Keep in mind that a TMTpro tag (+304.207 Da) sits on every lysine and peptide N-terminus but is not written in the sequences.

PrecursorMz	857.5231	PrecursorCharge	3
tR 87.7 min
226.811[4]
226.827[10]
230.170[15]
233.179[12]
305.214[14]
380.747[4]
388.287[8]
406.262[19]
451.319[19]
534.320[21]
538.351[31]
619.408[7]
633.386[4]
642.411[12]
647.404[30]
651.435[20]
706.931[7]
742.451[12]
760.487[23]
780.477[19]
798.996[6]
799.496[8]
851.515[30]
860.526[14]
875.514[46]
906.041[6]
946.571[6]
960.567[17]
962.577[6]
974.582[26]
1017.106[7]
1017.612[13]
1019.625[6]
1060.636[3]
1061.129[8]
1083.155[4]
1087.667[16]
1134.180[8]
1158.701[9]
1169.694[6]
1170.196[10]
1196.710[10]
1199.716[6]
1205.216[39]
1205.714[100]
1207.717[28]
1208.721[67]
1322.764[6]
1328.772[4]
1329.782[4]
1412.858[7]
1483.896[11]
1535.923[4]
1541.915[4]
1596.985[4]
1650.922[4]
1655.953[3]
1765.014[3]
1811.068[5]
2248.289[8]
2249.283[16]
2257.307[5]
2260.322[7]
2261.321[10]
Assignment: TQLIDVIAEKAELSK - 99%
Modified residues: only the fixed ones | Elemental formula: C97[13C]21H203N21[15N]6O34 | Monoisotopic mass: 2569.5512 Da | Error: -1.5 ppm | Bond coverage: 14 of 14 | Neutral mass: 2569.547 Da | Order not shown by the fragments: none
Explained peaks: y1 451.319; y2 538.351; y3 651.435; y4 780.477; y5 851.515; y6++ 642.411; y7 1412.858; y7++ 706.931; y8 1483.896; y8++ 742.451; y9 1596.985; y9++ 798.996; y11 1811.068; y11++ 906.041; y12++ 962.577; y14++ 1083.155; b1 406.262; b2 534.320; b3 647.404; b4 760.487; b5 875.514; b6 974.582; b7 1087.667; b8 1158.701; b10++ 860.526; b12++ 960.567; b13++ 1017.106; a3 619.408; AEK internal 633.386; whole tag 305.214; y9++ 13C 799.496; b13++ 13C 1017.612

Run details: Enzymatic digestion was performed using trypsin. Instrument used: Orbitrap Fusion Lumos.